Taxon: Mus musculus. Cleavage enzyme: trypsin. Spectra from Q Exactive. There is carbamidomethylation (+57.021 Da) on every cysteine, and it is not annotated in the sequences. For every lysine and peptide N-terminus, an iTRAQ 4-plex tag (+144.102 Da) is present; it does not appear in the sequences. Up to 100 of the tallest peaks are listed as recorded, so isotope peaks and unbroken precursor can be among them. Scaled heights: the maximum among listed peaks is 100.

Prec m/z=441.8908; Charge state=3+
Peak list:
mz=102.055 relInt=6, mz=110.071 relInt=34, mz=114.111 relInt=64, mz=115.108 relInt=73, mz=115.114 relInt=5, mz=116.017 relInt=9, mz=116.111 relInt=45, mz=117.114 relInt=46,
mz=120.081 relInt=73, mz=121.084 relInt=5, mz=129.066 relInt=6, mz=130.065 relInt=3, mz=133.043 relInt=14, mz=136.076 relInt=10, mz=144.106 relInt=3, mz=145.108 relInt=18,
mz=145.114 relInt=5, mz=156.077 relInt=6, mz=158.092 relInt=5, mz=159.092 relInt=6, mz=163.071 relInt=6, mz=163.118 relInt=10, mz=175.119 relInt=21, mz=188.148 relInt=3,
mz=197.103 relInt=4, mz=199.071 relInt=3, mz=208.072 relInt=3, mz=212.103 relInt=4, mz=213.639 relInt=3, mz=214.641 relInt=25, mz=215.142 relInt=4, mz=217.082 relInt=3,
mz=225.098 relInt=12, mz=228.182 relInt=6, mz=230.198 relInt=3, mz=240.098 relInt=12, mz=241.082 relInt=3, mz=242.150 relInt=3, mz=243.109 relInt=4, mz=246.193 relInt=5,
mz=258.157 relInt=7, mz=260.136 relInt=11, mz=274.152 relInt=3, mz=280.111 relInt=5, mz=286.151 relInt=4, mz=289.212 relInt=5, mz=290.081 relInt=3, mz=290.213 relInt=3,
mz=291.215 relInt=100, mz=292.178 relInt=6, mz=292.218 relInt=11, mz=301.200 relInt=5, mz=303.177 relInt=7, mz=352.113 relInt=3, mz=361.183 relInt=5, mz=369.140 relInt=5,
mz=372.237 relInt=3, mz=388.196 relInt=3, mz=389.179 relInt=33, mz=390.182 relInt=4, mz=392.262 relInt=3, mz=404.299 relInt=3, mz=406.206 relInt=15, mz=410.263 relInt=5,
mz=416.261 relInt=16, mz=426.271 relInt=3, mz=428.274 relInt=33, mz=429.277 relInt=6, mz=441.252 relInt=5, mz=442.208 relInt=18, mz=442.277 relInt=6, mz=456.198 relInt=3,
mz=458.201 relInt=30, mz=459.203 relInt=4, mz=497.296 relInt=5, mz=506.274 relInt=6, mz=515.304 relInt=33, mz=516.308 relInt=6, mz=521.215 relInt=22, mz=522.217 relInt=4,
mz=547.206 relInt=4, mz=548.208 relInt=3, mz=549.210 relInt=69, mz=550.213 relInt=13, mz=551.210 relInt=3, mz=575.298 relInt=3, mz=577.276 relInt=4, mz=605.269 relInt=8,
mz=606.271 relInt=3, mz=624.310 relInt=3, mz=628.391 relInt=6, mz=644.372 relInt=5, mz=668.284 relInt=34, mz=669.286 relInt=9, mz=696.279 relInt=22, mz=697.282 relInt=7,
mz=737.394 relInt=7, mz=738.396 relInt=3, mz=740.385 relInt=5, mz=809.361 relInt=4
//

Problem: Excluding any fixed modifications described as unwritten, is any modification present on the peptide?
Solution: Yes: deamidation on N1.

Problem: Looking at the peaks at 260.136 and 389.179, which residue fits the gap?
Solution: They sit 129.043 apart, and that matches glutamate (E) (residue mass 129.043).

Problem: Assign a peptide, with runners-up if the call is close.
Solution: N[Deamidated]ECFLSHK (99%)

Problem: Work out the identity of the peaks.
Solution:
  291.215 y1 +K
  428.274 y2 +H
  214.641 y2^2+
  515.304 y3 +S
  258.157 y3^2+
  628.391 y4 +L
  260.136 b1 +N[Deamidated]
  389.179 b2 +E
  549.210 b3 +C
  696.279 b4 +F
  809.361 b5 +L
  410.263 y2-H2O
  497.296 y3-H2O
  361.183 a2
  521.215 a3
  668.284 a4
  197.103 int(SH-CO)
  225.098 int(SH)
  290.081 int(EC)
  102.055 imm(E)
  110.071 imm(H)
  120.081 imm(F)
  133.043 imm(C(cam))
  145.108 whole tag
  114.111 reporter ion
  115.108 reporter ion
  115.114 reporter ion
  116.111 reporter ion
  117.114 reporter ion
  121.084 imm(F) M+1
  215.142 y2^2+ M+1
  292.218 y1 M+1
  390.182 b2 M+1
  429.277 y2 M+1
  516.308 y3 M+1
  522.217 a3 M+1
  550.213 b3 M+1
  669.286 a4 M+1
  697.282 b4 M+1

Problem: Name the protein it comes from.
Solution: Albumin (ALB, P02769, Bos taurus), residues 123 to 130.

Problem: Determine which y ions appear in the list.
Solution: y1, y2, y3 and y4.

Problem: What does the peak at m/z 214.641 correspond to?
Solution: Identity of m/z 214.641: y2^2+ - the last 2 residues (HK), charge 2+.